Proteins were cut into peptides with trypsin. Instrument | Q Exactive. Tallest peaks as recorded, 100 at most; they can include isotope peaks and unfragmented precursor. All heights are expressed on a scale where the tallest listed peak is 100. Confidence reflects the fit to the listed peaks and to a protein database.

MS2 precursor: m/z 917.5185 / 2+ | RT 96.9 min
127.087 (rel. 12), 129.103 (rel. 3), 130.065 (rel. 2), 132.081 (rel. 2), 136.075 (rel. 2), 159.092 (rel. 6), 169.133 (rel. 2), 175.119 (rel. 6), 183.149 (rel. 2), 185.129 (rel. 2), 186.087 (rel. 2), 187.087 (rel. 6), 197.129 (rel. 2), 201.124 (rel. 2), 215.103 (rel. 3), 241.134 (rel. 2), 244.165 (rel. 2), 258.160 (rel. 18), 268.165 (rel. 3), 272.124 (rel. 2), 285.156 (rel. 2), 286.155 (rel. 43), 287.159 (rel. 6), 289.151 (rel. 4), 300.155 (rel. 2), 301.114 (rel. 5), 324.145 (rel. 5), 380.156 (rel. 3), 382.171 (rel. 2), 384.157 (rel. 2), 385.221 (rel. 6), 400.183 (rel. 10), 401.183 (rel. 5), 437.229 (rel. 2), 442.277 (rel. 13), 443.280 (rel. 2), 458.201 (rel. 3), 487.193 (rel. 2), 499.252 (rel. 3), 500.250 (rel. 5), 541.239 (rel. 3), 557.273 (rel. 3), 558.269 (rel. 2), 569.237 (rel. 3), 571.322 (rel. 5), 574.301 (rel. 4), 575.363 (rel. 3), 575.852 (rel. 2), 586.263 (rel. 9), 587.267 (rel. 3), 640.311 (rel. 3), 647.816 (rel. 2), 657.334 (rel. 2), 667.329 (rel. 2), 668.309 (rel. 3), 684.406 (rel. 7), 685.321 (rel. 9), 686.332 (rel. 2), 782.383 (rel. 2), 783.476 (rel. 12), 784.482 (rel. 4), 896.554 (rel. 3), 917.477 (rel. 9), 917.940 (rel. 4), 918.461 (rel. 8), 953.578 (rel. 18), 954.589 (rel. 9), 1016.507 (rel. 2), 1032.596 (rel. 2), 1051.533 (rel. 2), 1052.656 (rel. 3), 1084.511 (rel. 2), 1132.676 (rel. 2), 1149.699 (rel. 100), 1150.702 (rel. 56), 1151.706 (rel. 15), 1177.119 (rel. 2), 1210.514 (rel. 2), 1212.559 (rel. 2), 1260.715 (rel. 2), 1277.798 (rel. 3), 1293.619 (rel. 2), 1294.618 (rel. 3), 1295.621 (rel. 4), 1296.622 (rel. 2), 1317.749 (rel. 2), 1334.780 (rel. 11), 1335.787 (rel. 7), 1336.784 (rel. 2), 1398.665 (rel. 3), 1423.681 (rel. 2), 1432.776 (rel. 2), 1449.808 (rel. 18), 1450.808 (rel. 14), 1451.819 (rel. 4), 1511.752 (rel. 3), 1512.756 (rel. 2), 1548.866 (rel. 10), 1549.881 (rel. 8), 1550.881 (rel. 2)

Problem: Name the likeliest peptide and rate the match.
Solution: VWVDGQPVGIVLEGPIR
Conf.: 0.99

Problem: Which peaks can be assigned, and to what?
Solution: y1 +R 175.12, y4 +GPI 442.28, y5 +E 571.32, y6 +L 684.41, y7 +V 783.48, y8 +I 896.55, y9 +G 953.58, y10 +V 1052.66, y11 +P 1149.70, y11²⁺ 575.36, y13 +GQ 1334.78, y14 +D 1449.81, y15 +V 1548.87, b2 +VW 286.16, b3 +V 385.22, b4 +D 500.25, b5 +G 557.27, b6 +Q 685.32, b7 +P 782.38, y11-NH3 1132.68, y12-NH3 1260.72, y13-NH3 1317.75, y14-NH3 1432.78, b6-H2O 667.33, b6-NH3 668.31, a2 258.16, a6 657.33, PV-CO internal 169.13, GQ internal 186.09, PV internal 197.13, VD internal 215.10, GPI internal 268.17, VDG internal 272.12, LEG internal 300.16, DGQ internal 301.11, VDGQ internal 400.18, WVD internal 401.18, WVDG internal 458.20, W immonium 159.09, b2+i 287.16, y4+i 443.28, y7+i 784.48, y9+i 954.59, y11+i 1150.70, y11+2i 1151.71, y13+i 1335.79, y13+2i 1336.78, y14+i 1450.81, y14+2i 1451.82, y15+i 1549.88, y15+2i 1550.88

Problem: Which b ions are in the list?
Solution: b2, b3, b4, b5, b6 and b7.